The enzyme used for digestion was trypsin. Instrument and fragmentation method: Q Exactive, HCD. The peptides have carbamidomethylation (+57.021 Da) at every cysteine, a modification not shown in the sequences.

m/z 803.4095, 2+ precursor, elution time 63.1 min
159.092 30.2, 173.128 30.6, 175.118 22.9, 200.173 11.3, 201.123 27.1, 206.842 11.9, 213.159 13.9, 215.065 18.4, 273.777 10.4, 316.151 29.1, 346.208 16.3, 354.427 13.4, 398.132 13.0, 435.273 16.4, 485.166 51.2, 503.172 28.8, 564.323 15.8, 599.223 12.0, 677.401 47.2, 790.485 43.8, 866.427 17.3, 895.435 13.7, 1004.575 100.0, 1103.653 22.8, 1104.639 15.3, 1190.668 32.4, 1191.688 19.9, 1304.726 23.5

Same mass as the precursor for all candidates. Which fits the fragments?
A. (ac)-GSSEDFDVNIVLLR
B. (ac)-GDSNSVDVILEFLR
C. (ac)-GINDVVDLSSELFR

Select B ((ac)-GDSNSVDVILEFLR).

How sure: 99%
Fragment matches:
y1 175.118
int(VI) 213.159
b2 215.065
b4-H2O 398.132
y3 435.273
b5-H2O 485.166
b5 503.172
y4 564.323
y5 677.401
y6 790.485
y8 1004.575
y9 1103.653
y10 1190.668
y11 1304.726